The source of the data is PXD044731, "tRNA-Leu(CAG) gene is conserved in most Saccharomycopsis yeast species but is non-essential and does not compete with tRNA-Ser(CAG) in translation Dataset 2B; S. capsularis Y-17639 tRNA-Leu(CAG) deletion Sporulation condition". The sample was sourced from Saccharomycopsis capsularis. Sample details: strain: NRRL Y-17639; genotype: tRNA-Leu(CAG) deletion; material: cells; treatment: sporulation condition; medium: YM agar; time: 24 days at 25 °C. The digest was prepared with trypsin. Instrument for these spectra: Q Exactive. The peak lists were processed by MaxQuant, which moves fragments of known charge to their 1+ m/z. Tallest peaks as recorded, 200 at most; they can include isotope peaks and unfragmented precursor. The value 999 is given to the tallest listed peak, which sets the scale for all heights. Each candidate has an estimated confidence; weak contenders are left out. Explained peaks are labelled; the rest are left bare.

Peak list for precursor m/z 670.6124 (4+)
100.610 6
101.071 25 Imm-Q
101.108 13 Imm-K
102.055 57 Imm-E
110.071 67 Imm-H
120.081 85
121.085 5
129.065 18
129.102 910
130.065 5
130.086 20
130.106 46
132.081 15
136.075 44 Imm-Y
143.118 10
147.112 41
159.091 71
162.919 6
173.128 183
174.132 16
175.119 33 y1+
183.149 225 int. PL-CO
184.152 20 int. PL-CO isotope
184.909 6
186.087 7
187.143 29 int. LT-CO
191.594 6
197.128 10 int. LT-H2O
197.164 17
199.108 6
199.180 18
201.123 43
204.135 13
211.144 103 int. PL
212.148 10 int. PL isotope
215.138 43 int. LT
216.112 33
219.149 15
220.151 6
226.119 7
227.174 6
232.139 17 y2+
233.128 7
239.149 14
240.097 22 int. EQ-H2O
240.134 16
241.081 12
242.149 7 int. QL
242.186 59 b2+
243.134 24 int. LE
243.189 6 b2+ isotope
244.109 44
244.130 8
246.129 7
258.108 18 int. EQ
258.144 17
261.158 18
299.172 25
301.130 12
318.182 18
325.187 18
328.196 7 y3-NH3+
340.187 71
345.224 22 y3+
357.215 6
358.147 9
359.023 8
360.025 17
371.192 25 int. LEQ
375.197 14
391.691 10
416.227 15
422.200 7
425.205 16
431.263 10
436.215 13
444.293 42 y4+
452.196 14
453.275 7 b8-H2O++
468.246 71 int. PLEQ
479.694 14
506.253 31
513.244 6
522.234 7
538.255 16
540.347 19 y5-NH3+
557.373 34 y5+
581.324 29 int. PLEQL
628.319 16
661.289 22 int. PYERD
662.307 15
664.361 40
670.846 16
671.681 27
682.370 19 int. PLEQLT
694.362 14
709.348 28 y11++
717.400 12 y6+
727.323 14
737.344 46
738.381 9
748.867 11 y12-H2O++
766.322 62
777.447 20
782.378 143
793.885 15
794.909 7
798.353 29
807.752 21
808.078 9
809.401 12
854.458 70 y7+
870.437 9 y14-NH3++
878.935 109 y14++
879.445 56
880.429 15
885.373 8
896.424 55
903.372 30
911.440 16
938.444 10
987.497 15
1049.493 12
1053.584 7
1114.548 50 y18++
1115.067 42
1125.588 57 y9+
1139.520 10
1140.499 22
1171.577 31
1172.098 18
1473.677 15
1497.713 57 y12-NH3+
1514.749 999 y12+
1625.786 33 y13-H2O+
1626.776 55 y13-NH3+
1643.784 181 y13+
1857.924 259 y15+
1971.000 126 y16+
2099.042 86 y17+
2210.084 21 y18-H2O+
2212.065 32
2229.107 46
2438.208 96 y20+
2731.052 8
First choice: IKPLEQLTLEPYERDHC(cam)IVIGR (almost certain)
PTMs: carbamidomethylation on C17
Error: -0.3 ppm
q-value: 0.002
Neutral mass: 2678.420 Da